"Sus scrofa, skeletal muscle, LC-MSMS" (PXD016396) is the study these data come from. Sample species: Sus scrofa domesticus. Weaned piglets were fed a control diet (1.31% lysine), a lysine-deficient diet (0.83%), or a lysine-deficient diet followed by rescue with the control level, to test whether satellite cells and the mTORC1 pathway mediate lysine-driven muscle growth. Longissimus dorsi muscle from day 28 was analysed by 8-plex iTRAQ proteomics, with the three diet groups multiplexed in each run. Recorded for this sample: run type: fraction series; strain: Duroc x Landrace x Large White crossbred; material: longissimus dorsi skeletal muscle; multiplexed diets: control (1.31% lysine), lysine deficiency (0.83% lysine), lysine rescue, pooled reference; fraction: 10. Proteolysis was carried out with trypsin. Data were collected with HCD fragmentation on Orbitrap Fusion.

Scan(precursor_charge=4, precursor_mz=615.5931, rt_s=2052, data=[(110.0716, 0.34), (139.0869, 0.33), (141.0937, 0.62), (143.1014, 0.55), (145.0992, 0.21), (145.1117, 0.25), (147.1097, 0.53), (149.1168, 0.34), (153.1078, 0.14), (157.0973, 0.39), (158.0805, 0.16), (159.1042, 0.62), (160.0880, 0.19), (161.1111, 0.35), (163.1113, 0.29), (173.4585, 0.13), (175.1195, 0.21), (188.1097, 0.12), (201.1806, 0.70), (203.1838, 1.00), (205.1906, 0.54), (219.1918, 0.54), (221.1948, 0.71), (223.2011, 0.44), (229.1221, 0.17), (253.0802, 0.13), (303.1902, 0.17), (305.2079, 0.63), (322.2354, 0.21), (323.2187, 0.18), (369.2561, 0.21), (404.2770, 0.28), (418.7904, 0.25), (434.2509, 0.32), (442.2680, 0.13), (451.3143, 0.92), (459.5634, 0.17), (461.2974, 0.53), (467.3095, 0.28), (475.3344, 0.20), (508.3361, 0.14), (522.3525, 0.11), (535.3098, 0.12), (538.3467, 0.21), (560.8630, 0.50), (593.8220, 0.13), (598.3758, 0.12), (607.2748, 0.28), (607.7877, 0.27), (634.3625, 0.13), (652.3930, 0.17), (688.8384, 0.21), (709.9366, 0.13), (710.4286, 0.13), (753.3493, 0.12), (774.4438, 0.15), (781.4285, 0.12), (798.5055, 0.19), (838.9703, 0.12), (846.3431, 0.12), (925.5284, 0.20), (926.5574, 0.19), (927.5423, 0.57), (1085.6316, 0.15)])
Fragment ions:
451.3143,y1+
522.3525,y2+
369.2561,b1++
418.7904,b2++
475.3344,b3++
560.8630,b5++
709.9366,b8++
774.4438,b9++
838.9703,b10++
305.2079,whole tag
Proposed peptide: [iTRAQ8plex]-K[iTRAQ8plex]VLGNPSNEEM[Oxidation]NAK[iTRAQ8plex] (90%)
PTMs: an iTRAQ 8-plex tag on the N-terminus, an iTRAQ 8-plex tag on K1, oxidation on M11 and an iTRAQ 8-plex tag on K14
Chemical formula: C84[13C]21H179N28[15N]3O33S
Monoisotopic mass: 2458.3618 Da
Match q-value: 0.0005
Precursor neutral mass: 2458.343 Da